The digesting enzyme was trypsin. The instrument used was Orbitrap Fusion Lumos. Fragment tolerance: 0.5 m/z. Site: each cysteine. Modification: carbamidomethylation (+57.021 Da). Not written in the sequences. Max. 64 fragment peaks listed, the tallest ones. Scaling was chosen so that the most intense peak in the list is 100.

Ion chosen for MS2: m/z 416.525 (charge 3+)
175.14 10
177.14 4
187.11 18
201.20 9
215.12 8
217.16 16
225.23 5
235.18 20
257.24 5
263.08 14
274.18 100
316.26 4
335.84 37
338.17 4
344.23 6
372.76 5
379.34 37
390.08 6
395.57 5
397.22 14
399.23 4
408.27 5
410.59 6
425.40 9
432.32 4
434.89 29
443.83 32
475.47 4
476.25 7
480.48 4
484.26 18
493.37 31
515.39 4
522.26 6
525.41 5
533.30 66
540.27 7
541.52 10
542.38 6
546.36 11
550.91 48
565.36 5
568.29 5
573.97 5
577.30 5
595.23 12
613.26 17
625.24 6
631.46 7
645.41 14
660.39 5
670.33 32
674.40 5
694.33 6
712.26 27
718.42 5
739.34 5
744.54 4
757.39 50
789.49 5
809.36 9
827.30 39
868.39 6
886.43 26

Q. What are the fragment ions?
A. 175.14 is y1, 235.18 is a2, 263.08 is b2, 274.18 is y2, 335.84 is y6(2+), 344.23 is b3-H2O, 379.34 is y7(2+), 434.89 is y8-H2O(2+), 443.83 is y8(2+), 476.25 is y4, 484.26 is y9-H2O(2+), 493.37 is y9(2+), 533.30 is y5, 550.91 is y10(2+), 670.33 is y6, 739.34 is y7-H2O, 757.39 is y7, 868.39 is y8-H2O, 886.43 is y8

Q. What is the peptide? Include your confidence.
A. FDVESHGSDVR, 99%